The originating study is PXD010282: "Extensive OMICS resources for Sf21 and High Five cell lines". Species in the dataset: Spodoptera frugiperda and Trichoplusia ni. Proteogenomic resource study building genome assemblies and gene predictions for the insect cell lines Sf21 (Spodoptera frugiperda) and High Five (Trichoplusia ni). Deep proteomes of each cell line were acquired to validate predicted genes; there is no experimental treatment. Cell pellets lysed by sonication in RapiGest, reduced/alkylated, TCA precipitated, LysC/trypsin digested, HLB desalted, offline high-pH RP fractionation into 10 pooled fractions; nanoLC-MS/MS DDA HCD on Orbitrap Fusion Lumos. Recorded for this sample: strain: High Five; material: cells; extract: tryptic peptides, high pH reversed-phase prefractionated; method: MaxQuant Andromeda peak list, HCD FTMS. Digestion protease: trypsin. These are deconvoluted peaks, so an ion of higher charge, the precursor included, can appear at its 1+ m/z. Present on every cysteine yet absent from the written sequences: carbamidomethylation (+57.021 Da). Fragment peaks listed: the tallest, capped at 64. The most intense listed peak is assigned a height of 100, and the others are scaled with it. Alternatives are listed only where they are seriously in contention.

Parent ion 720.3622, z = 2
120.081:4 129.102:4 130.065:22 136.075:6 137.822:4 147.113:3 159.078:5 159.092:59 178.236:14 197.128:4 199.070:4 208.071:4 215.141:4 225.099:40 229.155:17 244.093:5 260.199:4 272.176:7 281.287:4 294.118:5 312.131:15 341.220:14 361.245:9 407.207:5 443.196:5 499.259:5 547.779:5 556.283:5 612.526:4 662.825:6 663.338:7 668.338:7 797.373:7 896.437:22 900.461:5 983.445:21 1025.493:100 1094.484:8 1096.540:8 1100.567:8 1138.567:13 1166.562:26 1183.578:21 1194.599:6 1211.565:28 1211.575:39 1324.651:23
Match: SHSLKDEVEWLP
Match confidence: firm
Mods: none; Molecular formula: C65H98N16O21; Calculated mass: 1438.7092 Da; Residues the ladder does not order: S1-H2, L4-D6
Matched peaks:
120.081 4 ?
129.102 4 ?
130.065 22 ?
136.075 6 ?
137.822 4 ?
147.113 3 ?
159.078 5 ?
159.092 59 immonium W
178.236 14 ?
197.128 4 ?
199.070 4 ?
208.071 4 ?
215.141 4 ?
225.099 40 b2
229.155 17 y2
244.093 5 ?
260.199 4 ?
272.176 7 ?
281.287 4 ?
294.118 5 b3-H2O
312.131 15 b3
341.220 14 ?
361.245 9 ?
407.207 5 b4-H2O
443.196 5 ?
499.259 5 y8-H2O^2
547.779 5 ?
556.283 5 y9-NH3^2
612.526 4 ?
662.825 6 b11^2
663.338 7 ?
668.338 7 b6
797.373 7 b7
896.437 22 b8
900.461 5 ?
983.445 21 ?
1025.493 100 b9
1094.484 8 ?
1096.540 8 ?
1100.567 8 ?
1138.567 13 ?
1166.562 26 ?
1183.578 21 a10
1194.599 6 ?
1211.565 28 b10
1211.575 39 ?
1324.651 23 b11